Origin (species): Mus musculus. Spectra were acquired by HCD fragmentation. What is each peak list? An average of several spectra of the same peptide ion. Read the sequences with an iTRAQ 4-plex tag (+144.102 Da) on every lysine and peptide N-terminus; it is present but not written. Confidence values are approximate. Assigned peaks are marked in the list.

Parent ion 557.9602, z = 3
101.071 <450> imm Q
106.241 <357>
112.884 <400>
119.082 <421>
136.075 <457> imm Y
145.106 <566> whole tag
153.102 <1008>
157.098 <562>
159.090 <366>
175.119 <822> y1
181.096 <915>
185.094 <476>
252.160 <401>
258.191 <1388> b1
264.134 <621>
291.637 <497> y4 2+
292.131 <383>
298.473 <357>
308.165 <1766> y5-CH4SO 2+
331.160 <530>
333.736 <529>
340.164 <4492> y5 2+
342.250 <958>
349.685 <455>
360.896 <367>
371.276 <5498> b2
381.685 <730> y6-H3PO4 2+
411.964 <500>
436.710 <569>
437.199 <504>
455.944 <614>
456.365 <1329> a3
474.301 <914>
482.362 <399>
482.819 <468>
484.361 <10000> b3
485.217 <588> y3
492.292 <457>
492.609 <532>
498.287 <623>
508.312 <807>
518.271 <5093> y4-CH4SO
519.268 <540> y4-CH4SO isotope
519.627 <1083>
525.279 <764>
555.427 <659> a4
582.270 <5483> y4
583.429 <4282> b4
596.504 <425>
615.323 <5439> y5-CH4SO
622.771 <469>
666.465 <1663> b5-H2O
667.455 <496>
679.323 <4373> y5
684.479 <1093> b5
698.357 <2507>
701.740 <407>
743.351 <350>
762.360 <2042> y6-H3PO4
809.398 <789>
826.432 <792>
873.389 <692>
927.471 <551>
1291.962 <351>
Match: ILIVTQT(ph)PPYM(ox)R
Probability: 0.99
PTMs: phosphorylation on T7 and oxidation on M11; Theoretical neutral mass: 1670.8589 Da; Share of listed intensity explained: 70%; Bond coverage: 9 of 11; Source protein: La-related protein 1 (Larp1, Q6ZQ58); Order not shown by the fragments: Q6-T7, Y10-M11